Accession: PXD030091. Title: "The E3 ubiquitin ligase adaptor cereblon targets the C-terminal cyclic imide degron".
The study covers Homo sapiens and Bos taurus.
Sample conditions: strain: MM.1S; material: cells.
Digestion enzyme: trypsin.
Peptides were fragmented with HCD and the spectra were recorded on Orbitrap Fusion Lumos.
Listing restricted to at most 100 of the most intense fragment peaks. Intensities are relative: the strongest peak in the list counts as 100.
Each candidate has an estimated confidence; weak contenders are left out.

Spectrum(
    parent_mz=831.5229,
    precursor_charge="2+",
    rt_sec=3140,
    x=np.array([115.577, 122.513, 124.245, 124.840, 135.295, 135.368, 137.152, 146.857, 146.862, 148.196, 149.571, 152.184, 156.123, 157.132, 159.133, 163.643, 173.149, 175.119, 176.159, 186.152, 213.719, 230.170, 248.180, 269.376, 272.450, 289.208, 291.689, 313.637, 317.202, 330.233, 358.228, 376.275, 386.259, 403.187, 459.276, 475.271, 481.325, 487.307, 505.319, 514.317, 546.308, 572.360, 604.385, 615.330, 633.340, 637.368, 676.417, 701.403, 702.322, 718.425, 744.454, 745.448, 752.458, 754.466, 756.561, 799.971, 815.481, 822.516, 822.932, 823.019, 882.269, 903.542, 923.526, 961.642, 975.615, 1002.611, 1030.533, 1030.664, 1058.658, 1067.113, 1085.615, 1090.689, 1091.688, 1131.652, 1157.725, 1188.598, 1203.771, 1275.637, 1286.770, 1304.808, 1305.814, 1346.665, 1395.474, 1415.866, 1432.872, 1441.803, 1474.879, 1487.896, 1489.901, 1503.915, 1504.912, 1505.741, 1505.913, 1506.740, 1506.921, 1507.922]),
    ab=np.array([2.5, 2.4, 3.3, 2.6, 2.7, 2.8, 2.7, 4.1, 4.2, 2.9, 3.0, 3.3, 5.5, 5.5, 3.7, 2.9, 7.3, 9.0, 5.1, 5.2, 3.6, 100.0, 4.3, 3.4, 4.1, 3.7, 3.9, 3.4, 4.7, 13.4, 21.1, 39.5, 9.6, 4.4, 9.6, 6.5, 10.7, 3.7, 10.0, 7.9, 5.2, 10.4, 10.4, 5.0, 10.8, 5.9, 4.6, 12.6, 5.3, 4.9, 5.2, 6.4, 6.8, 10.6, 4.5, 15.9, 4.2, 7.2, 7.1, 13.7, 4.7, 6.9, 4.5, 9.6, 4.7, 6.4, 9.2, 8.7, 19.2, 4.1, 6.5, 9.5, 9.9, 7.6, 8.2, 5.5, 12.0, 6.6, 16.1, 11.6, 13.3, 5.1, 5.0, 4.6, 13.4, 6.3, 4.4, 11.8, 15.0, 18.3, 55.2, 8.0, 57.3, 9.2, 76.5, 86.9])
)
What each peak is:
  376.275 y1 +K[TMT6plex]
  505.319 y2 +E
  604.385 y3 +V
  961.642 y4 +K[TMT6plex]
  481.325 y4++
  1090.689 y5 +E
  1203.771 y6 +L
  1304.808 y7 +T
  358.228 b1 +[TMT6plex]-Q
  459.276 b2 +T
  572.360 b3 +L
  701.403 b4 +E
  1058.658 b5 +K[TMT6plex]
  1157.725 b6 +V
  1286.770 b7 +E
  487.307 y2-H2O
  330.233 a1
  1030.664 a5
  822.516 parent-H2O++
  230.170 cleaved tag
  823.019 parent-H2O++ 13C
  1091.688 y5 13C
  1305.814 y7 13C
Proposed sequence: [TMT6plex]-QTLEK[TMT6plex]VEK[TMT6plex]
Match confidence: almost certain
Modified residues: a TMT 6/10/11-plex tag on the N-terminus, a TMT 6/10/11-plex tag on K5 and a TMT 6/10/11-plex tag on K8
Formula: C66[13C]12H135N14[15N]3O21
Theoretical neutral mass: 1661.0332 Da
Matched intensity: 36%
Cleavages seen: 7 of 7
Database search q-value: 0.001
Residues whose order the peaks leave open: none